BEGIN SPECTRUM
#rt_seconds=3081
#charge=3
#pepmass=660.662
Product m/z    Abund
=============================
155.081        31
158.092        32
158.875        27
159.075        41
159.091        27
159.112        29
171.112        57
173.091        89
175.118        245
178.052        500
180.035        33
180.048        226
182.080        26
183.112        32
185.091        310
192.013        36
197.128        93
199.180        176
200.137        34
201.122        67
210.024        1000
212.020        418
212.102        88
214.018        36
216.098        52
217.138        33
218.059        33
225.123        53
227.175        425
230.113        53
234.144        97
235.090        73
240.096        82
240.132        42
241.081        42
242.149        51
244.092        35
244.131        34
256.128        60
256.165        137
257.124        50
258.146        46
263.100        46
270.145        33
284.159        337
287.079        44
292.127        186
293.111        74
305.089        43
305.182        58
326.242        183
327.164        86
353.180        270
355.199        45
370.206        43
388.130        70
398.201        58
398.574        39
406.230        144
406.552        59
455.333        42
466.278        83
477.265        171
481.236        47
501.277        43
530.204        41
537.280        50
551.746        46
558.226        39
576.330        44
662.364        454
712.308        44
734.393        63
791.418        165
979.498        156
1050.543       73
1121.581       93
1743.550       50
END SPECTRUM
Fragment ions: 185.091 is b2; 212.102 is internal-AAS-H2O; 216.098 is internal-GSA; 230.113 is internal-AAS; 234.144 is y2; 242.149 is internal-AVA; 256.165 is a3; 284.159 is b3; 287.079 is internal-C[Carbamidomethyl]GS-H2O; 305.089 is internal-C[Carbamidomethyl]GS; 305.182 is y3; 355.199 is b4; 406.230 is y4; 477.265 is y5; 576.330 is y6; 734.393 is y8; 791.418 is y9; 979.498 is y11; 1050.543 is y12; 1121.581 is y13
Peptide: [Acetyl]-AAVATC[Carbamidomethyl]GSVAASTGSAVATASK
Match probability: 0.99
Mods: acetylation on the N-terminus and carbamidomethylation on C6
Molecular formula: C80H138N24O32S
Calculated mass: 1978.9630 Da
Intensity explained: 26%
Order not fixed by the main ion series: A1-A2, T5-V9, S12-T13, S15-A16, S21-K22

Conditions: The sample was obtained from Homo sapiens. Sample details: strain: HEK-293; material: cells; method: Q Exactive shotgun LC-MS/MS. The proteins had been digested by trypsin. Tandem mass spectra were obtained by HCD.